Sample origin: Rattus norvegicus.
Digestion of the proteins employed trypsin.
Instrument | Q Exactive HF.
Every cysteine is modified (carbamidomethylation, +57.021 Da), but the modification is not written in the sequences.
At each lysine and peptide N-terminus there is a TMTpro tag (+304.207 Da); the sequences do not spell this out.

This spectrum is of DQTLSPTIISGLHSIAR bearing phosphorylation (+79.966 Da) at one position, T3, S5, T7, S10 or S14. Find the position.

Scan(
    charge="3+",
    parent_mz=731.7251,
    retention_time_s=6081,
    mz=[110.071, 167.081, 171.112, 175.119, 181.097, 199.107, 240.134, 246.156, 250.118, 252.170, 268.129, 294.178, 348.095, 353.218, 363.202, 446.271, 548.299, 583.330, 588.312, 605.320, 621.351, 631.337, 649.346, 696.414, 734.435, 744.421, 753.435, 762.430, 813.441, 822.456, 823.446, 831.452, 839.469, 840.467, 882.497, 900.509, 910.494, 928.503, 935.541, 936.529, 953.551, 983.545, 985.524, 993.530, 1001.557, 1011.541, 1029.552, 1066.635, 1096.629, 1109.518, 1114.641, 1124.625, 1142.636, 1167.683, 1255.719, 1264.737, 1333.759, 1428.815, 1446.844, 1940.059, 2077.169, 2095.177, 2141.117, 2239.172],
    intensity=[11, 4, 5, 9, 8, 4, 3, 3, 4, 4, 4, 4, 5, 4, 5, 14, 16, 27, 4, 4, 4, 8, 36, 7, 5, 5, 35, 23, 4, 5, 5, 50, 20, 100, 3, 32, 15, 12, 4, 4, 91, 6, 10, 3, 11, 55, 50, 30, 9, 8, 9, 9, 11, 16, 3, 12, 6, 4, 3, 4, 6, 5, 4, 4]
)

The answer is S5, corresponding to DQTLS[Phospho]PTIISGLHSIAR. Localization to S5 is in line with b(3) at 649.346 and b(4) at 762.430; localization to T3 is not. On the basis of y(11) at 1167.683 and y(12) at 1264.737, the site that fits is S5, not T7. y(8) at 840.467, y(9) at 953.551 and y(10) at 1066.635: consistent with S5, not with S10.

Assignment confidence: 0.99
Explained peaks: 840.47 y(8) | 953.55 y(9) | 831.45 b(5)-H3PO4 | 1029.55 b(7)-H3PO4 | 649.35 b(3) | 753.44 y(7) | 1066.64 y(10) | 583.33 y(5) | 762.43 b(4) | 1167.68 y(11) | 548.30 b(2) | 446.27 y(4) | 928.50 b(6)-H3PO4 | 1264.74 y(12) | 1142.64 b(8)-H3PO4 | 110.07 Imm-H | 175.12 y(1) | 631.34 b(3)-H2O | 181.10 int(PT-H2O) | 1109.52 b(7)-H2O | 696.41 y(6) | 1333.76 y(13)-H3PO4 | 171.11 int(GL) | 822.46 y(8)-H2O | 744.42 b(4)-H2O | 734.44 a(4) | 199.11 int(PT) | 936.53 y(9)-NH3 | 935.54 y(9)-H2O | 621.35 a(3) | 246.16 y(2) | 1446.84 y(14)-H3PO4 | 1255.72 b(9)-H3PO4